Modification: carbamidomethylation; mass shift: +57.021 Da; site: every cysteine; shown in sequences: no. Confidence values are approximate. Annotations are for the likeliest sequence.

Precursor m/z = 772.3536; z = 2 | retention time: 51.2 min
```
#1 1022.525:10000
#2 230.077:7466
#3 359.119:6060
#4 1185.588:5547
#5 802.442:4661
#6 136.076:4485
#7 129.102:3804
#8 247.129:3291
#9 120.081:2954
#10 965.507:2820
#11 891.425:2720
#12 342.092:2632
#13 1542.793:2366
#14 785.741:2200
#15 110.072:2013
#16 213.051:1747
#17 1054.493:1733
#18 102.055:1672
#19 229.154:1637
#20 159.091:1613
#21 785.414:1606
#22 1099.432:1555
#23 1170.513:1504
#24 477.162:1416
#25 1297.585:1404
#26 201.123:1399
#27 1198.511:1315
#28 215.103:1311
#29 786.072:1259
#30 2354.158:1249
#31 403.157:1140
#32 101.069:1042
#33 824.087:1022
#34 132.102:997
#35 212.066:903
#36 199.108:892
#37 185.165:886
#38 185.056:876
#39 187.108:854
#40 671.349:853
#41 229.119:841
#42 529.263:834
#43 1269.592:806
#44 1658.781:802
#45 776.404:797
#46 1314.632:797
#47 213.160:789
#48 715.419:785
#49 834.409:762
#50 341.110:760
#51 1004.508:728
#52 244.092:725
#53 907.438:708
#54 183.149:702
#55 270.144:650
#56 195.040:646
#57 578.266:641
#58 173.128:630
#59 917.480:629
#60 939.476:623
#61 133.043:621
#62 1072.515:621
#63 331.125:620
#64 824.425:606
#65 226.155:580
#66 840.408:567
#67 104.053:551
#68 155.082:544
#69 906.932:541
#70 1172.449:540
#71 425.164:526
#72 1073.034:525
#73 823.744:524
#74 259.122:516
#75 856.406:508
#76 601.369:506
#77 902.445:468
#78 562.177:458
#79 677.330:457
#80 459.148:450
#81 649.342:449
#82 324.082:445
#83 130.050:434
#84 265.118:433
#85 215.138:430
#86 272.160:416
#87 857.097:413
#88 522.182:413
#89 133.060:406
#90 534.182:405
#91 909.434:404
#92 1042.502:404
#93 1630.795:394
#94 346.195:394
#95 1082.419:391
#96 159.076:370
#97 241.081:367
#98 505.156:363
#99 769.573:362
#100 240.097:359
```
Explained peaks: 102.055 -> immonium E, 132.102 -> y1, 136.076 -> immonium Y, 187.108 -> VD-28 internal, 212.066 -> b2-18, 213.051 -> b2-17, 215.103 -> VD internal, 229.119 -> y2-18, 230.077 -> b2, 244.092 -> NE internal, 247.129 -> y2, 331.125 -> a3, 341.110 -> b3-18, 342.092 -> b3-17, 346.195 -> y3, 359.119 -> b3, 505.156 -> b4-17, 522.182 -> b4, 562.177 -> b5-17, 601.369 -> y5, 785.414 -> y7-17, 802.442 -> y7, 965.507 -> y8, 1004.508 -> y9-18, 1022.525 -> y9, 1082.419 -> b9-17, 1170.513 -> a10, 1185.588 -> y10, 1198.511 -> b10, 1269.592 -> a11, 1297.585 -> b11, 1314.632 -> y11
Sequences that fit:
#1 DNEYGYSNRVVDL [99%]
Mods: none; Calculated mass: 1542.6951 Da; Intensity explained: 53%; Bond coverage: 9 of 12; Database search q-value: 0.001; Observed mass: 1542.693 Da

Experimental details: In terms of species, the sample is from Mus musculus. Sample conditions: extract: 80% acetonitrile supernatant, HLB solid phase extraction, reduced and alkylated peptides. Enzyme: none (no digestion step). The spectra were recorded on Q Exactive.